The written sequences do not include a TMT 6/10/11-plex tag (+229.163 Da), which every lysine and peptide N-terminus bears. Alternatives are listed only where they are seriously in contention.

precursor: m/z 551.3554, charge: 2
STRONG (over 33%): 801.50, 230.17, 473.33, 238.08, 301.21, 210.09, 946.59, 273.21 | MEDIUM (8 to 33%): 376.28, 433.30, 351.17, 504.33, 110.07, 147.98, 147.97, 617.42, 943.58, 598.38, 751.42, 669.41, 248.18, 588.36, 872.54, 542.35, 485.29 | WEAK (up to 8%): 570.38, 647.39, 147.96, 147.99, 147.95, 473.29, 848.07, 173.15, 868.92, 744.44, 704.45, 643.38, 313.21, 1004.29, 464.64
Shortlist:
#1 APSLAGK (98%)
Precursor mass error: +0.3 ppm; Backbone bonds with an ion: 6 of 6; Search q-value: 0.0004; Neutral mass: 1100.696 Da; Order not fixed by the main ion series: none
Peak annotations: [(376.28, "y1"), (433.30, "y2"), (504.33, "y3"), (617.42, "y4"), (704.45, "y5"), (801.50, "y6"), (301.21, "b1"), (485.29, "b3"), (598.38, "b4"), (669.41, "b5"), (273.21, "a1"), (570.38, "a4"), (542.35, "prec-18^2"), (230.17, "whole tag")]

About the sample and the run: The sample was prepared from Canis lupus familiaris. Time-resolved APEX2 proximity proteomics of ZO-1 in MDCK-II cells after a calcium switch, to follow how tight junction composition changes during belt assembly. Samples are compared with the calcium-depleted state (time zero) using TMT10plex labelling. Experimental condition: strain: MDCK-II. Protease for the digest: trypsin. Mass spectrometer: Orbitrap Fusion Lumos.